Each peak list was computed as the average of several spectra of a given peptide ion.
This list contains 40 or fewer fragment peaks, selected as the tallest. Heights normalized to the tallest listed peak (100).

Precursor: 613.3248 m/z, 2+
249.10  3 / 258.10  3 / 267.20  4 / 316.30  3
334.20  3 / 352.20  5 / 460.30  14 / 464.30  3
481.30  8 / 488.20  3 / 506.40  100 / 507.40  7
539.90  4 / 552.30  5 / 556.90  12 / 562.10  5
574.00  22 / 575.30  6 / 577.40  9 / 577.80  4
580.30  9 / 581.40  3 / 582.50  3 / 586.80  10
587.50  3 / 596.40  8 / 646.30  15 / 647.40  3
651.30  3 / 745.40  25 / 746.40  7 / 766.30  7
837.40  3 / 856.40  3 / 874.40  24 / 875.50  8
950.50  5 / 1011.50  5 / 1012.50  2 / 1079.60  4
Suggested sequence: LTHEVADAIEK
Posterior probability: 0.99
Modified residues: none; Elemental formula: C53H88N14O19; Monoisotopic mass: 1224.6350 Da; Share of listed intensity explained: 76%; Order not fixed by the main ion series: none
Ions assigned:
  258.10 y2-H2O
  334.20 b3-H2O
  352.20 b3
  460.30 y4
  481.30 b4
  506.40 y9²⁺
  552.30 a5
  556.90 y10²⁺
  575.30 y5
  580.30 b5
  581.40 b5 M+1
  646.30 y6
  647.40 y6 M+1
  651.30 b6
  745.40 y7
  746.40 y7 M+1
  766.30 b7
  837.40 b8
  856.40 y8-H2O
  874.40 y8
  875.50 y8 M+1
  950.50 b9
  1011.50 y9
  1012.50 y9 M+1
  1079.60 b10

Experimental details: Species of origin: Schizosaccharomyces pombe. Fragmentation used: CID. Fragment m/z values are accurate only to about 0.5.